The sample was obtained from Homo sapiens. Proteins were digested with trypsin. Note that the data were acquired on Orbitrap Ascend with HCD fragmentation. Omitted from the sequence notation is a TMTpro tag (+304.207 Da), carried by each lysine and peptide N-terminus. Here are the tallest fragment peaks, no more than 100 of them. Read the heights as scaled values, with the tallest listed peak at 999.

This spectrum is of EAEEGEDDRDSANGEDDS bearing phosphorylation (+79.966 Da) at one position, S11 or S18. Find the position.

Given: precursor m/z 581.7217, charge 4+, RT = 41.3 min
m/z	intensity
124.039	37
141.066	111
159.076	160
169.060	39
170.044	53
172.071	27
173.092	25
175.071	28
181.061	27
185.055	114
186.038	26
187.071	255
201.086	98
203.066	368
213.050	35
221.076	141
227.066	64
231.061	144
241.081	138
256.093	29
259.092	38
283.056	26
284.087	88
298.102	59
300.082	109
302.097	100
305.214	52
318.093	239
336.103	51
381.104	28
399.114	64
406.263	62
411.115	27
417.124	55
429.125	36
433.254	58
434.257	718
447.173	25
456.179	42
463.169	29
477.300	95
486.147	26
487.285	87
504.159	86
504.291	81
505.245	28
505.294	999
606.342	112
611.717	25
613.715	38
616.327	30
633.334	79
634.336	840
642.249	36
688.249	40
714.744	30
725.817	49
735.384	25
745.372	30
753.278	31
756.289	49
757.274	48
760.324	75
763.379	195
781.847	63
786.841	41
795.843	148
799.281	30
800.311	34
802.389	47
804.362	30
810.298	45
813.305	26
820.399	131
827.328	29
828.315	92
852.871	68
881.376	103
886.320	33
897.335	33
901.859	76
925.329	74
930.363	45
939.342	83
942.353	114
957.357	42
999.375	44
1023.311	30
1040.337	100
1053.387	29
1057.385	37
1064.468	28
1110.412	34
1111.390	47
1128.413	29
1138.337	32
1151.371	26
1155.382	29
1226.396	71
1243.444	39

A fit to y2 at 221.076, y3 at 336.103 and b13++ at 901.859 is obtained with S11 and not with S18. The answer is S11, corresponding to EAEEGEDDRDS[Phospho]ANGEDDS.

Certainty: confident, 99%
Peak identities: 159.076 [internal-EG-CO], 169.060 [internal-EG-H2O], 172.071 [internal-NG], 173.092 [internal-AE-CO], 187.071 [internal-EG], 201.086 [internal-AE], 203.066 [y2-H2O], 221.076 [y2], 231.061 [internal-DD], 241.081 [internal-EE-H2O], 259.092 [internal-EE], 284.087 [internal-GED-H2O], 302.097 [internal-GED], 305.214 [intact tag], 318.093 [y3-H2O], 336.103 [y3], 406.263 [a1], 417.124 [internal-GEDD], 434.257 [b1], 477.300 [a2], 487.285 [b2-H2O], 504.159 [y5-H2O], 505.294 [b2], 606.342 [a3], 616.327 [b3-H2O], 634.336 [b3], 725.817 [b10++], 735.384 [a4], 745.372 [b4-H2O], 760.324 [b11-H3PO4++], 763.379 [b4], 795.843 [b12-H3PO4++], 800.311 [b11-H2O++], 802.389 [b5-H2O], 820.399 [b5], 852.871 [b13-H3PO4++], 881.376 [b14-H3PO4++], 901.859 [b13++], 930.363 [b14++], 1064.468 [b7]